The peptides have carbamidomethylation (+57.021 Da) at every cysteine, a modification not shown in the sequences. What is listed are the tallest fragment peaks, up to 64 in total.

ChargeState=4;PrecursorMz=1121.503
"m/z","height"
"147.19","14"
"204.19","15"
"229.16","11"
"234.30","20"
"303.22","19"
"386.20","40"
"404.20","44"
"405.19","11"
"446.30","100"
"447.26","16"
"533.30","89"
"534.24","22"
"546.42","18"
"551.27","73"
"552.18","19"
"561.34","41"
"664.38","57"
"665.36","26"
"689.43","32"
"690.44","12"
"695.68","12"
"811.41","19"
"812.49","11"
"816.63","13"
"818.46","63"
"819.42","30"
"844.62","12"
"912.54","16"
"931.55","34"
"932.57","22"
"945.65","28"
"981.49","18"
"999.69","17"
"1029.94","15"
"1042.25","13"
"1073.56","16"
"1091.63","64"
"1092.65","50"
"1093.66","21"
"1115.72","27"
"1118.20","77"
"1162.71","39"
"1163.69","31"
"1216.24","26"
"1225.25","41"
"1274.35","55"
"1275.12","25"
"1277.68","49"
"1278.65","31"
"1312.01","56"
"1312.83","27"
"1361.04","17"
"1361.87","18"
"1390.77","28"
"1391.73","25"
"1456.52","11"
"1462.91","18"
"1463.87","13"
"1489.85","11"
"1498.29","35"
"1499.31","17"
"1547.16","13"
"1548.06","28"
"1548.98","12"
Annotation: 147.19 (y1), 234.30 (y2), 446.30 (y4), 561.34 (y5), 689.43 (y6), 818.46 (y7), 931.55 (y8), 1091.63 (y9), 546.42 (y9++), 1162.71 (y10), 1277.68 (y11), 1390.77 (y12), 1489.85 (y13), 1225.25 (y33+++), 1274.35 (y34+++), 1312.01 (y35+++), 303.22 (b2), 404.20 (b3), 551.27 (b4), 664.38 (b5), 811.41 (b6), 912.54 (b7), 999.69 (b8), 1547.16 (b27++), 1073.56 (y9-H2O), 386.20 (b3-H2O), 533.30 (b4-H2O), 981.49 (b8-H2O), 1361.04 (y36+++ or b23++), 405.19 (b3 isotope), 447.26 (y4 isotope), 534.24 (b4-H2O isotope), 552.18 (b4 isotope), 665.36 (b5 isotope), 690.44 (y6 isotope), 812.49 (b6 isotope), 819.42 (y7 isotope), 932.57 (y8 isotope), 1092.65 (y9 isotope), 1163.69 (y10 isotope), 1278.65 (y11 isotope), 1391.73 (y12 isotope)
Matches:
1. [+42.0106]-METFLFTSESVNEGHPDKLCDQISDAVLDACLEQDPDSK (prob. 99%)
Mods: acetylation on the N-terminus
Calculated mass: 4481.9825 Da
Bonds covered: 19 of 38
Precursor neutral mass: 4481.983 Da

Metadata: The sample was prepared from Arabidopsis thaliana. Recorded for this sample: material: seedlings; time: 10 days old. The protease here was trypsin. The experiment used Orbitrap Fusion as its mass spectrometer. Fragment m/z values are accurate only to about 0.5.